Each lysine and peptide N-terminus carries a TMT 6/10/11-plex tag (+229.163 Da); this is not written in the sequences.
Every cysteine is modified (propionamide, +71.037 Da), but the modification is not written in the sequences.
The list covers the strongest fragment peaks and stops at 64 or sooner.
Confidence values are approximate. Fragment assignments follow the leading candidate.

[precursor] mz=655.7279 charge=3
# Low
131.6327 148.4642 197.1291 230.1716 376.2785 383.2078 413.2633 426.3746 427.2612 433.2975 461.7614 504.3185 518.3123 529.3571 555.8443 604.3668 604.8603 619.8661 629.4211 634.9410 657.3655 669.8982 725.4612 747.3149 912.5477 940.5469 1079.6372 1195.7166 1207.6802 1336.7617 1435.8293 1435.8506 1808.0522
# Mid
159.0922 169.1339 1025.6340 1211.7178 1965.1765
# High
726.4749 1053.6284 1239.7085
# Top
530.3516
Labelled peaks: 159.0922: Imm-W, 169.1339: int(PV-CO), 197.1291: int(PV), 230.1716: tag ion, 376.2785: y1, 383.2078: int(WPV), 427.2612: b6^2, 433.2975: y2, 518.3123: b8-H2O^2, 530.3516: y3, 629.4211: y4, 726.4749: y5, 912.5477: y6, 940.5469: b7, 1025.6340: y7, 1053.6284: b8, 1211.7178: a9, 1239.7085: b9, 1336.7617: b10, 1435.8293: b11, 1965.1765: precursor
Candidate: DRGPVVSLWPVPGK
Match confidence: 99%
Next best: none in contention
Modifications: only the fixed ones | Calculated mass: 1964.1613 Da | Mass error: +0.3 ppm | Explained intensity: 91% | Bonds covered: 8 of 13 | Protein: Glycerophosphocholine cholinephosphodiesterase ENPP6 (Enpp6, Q8BGN3) | Location: 269-282 | Taxon: Mus musculus | Neutral mass: 1964.162 Da | Stretches of unproven order: D1-V6

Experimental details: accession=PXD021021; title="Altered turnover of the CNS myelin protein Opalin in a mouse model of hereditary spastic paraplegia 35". This sample is of Mus musculus origin. Recorded for this sample: material: brain myelin; mixed conditions: wild type and FA2H knockout at 6, 13 and 17 months. The peptides result from digestion with trypsin. Tandem mass spectra were obtained on LTQ Orbitrap Velos. The peak lists were processed by MaxQuant, which moves fragments of known charge to their 1+ m/z.